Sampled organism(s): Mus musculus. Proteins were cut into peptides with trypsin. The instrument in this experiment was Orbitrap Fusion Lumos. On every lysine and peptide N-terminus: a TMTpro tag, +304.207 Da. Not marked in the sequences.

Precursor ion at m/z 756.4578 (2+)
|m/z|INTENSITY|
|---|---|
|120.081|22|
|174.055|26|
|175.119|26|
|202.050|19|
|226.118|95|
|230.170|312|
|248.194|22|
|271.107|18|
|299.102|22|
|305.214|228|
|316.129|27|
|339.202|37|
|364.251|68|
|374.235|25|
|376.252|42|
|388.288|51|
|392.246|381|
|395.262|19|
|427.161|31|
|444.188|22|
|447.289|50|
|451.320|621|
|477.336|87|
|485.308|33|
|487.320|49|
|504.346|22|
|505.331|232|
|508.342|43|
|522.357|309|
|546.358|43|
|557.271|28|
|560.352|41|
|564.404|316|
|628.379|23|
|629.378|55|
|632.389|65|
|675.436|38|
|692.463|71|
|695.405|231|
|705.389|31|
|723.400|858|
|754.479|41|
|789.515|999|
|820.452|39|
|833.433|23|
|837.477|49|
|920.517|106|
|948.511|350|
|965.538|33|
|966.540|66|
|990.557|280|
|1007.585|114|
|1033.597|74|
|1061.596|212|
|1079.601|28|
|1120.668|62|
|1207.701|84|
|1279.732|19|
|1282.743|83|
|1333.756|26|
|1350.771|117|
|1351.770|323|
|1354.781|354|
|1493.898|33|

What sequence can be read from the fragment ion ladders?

Neutral mass 1510.901 Da (precursor m/z 756.4578, 2+).

y series, C-terminal residue first, counted from water plus a proton (19.018):
y1 451.320: +432.302 = K(+304.21)
y2 564.404: +113.084 = L/I
y3 692.463: +128.059 = Q
y4 789.515: +97.052 = P
y(n) 1007.585: +218.070 = tentatively A + M(+15.99), or M + S, order unknown
y(n) 1120.668: +113.083 = L/I
Intact peptide (MH+) less the final y ion: 391.24 = S with the terminal +304.21

b ladder, read from the N-terminal end, beginning with a proton (1.007):
b1 392.246: +391.239 = S with the terminal +304.21
b2 505.331: +113.085 = L/I
b(n) 723.400: +218.069 = tentatively A + M(+15.99), or M + S, order unknown
b(n) 820.452: +97.052 = P
b(n) 948.511: +128.059 = Q
b(n) 1061.596: +113.085 = L/I
Going from the last b ion to the whole peptide (MH+ minus water): 432.30 = K(+304.21)

Partial sequence: SL<218.069>PQLK. L is written for L/I.

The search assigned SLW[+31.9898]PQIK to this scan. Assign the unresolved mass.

Gap 218.069 -> W[+31.9898] (218.069)
Total: 1510.900 Da calculated, 1510.901 Da from the precursor.

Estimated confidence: strong, 90%
Peak identities: PQ internal (226.12), tag ion (305.21), W[+31.9898]P internal (316.13), PQI internal (339.20), a1 (364.25), b1 (392.25), y4++ (395.26), W[+31.9898]PQ internal (444.19), y1 (451.32), a2 (477.34), b2-H2O (487.32), b2 (505.33), LW[+31.9898]PQ internal (557.27), y2 (564.40), y3-NH3 (675.44), y3 (692.46), a3 (695.41), b3-H2O (705.39), b3 (723.40), y4 (789.52), b4 (820.45), a5 (920.52), b5 (948.51), y5-NH3 (990.56), y5 (1007.59), a6 (1033.60), b6 (1061.60), y6 (1120.67)